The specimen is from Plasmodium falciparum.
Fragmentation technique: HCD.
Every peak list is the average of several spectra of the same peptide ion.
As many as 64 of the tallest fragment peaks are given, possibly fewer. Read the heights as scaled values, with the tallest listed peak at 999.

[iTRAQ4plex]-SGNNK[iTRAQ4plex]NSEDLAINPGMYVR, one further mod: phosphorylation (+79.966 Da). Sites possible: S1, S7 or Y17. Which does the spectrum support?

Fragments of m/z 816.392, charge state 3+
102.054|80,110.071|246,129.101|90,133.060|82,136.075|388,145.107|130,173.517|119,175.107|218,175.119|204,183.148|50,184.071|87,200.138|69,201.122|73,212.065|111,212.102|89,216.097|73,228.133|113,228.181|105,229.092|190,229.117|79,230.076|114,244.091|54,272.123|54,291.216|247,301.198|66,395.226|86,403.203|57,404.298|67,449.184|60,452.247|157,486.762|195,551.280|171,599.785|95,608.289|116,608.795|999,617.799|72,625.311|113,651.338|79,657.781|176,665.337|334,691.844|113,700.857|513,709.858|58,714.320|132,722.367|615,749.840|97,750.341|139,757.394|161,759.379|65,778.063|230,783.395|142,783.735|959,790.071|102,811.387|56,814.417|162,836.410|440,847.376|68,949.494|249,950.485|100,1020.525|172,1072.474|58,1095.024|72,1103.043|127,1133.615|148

It is on S7, making the peptide [iTRAQ4plex]-SGNNK[iTRAQ4plex]NS[Phospho]EDLAINPGMYVR. S7, not S1, is consistent with b5²⁺ at 395.226, b3 at 403.203 and b6²⁺ at 452.247. y6 at 722.367, y7 at 836.410 and y8 at 949.494 can be matched with the modification on S7, but not with it on Y17.

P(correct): 99%
Fragment assignments:
608.795,b9-H3PO4²⁺
783.735,p-H3PO4³⁺
722.367,y6
700.857,b11-H3PO4²⁺
836.410,y7
136.075,imm(Y)
665.337,b10-H3PO4²⁺
949.494,y8
175.119,y1
486.762,b7-H3PO4²⁺
229.092,internal NN
657.781,b9²⁺
1020.525,y9
814.417,b13-H3PO4²⁺
757.394,b12-H3PO4²⁺
452.247,b6²⁺
1133.615,y10
750.341,b11²⁺ iso1
714.320,b10²⁺
145.107,whole tag
608.289,y5-NH3
625.311,y5
228.133,internal IN
950.485,y8 iso1
749.840,b11²⁺
212.102,internal NP
395.226,b5²⁺
102.054,imm(E)
229.117,internal DL
201.122,internal DL-CO
200.138,internal IN-CO
449.184,internal PGMY
403.203,b3